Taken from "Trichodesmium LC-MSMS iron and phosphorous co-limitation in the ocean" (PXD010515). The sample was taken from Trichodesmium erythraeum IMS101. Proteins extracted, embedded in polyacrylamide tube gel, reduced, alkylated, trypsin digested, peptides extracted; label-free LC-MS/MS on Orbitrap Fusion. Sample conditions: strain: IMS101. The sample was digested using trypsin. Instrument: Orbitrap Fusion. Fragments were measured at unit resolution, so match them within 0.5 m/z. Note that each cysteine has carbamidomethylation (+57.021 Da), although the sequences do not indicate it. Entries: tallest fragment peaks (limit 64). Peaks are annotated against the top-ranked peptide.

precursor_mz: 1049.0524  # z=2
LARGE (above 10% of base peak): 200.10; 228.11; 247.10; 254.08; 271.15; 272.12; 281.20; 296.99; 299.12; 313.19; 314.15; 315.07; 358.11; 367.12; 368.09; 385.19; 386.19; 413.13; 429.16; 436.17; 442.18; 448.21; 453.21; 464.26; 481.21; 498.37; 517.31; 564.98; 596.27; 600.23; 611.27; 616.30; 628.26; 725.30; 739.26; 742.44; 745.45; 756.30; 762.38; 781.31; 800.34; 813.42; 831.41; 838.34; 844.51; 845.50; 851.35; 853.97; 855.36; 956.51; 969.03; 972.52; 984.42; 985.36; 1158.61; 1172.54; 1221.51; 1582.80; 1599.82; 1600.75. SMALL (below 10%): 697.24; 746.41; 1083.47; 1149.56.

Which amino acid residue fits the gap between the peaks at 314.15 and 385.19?
Gap of 71.04 observed, consistent with residue mass 71.04 for alanine (A).

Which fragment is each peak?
{"517.31": "y5", "616.30": "y6 +V", "745.45": "y7 +E", "844.51": "y8 +V", "972.52": "y9 +Q", "1158.61": "y10 +W", "1599.82": "y14", "800.34": "y14 2+", "956.51": "y17 2+ +QAL", "314.15": "b3 +NAQ", "385.19": "b4 +A", "498.37": "b5 +L", "228.11": "y2-H2O", "1582.80": "y14-NH3", "367.12": "b4-H2O", "368.09": "b4-NH3", "481.21": "b5-NH3", "386.19": "b4 13C", "746.41": "y7 13C", "845.50": "y8 13C", "1600.75": "y14 13C"}

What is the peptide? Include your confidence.
NAQALPTENWQVEVTGLVK (secure)

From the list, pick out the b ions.
b3, b4 and b5.

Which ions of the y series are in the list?
y5, y6, y7, y8, y9, y10, y14 and y17.

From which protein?
Oxidoreductase, molybdopterin binding (Tery_0060, Q11AA1), residues 107 to 125.

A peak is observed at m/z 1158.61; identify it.
Peak m/z 1158.61 -> y10: the last 10 residues (WQVEVTGLVK), charge 1+.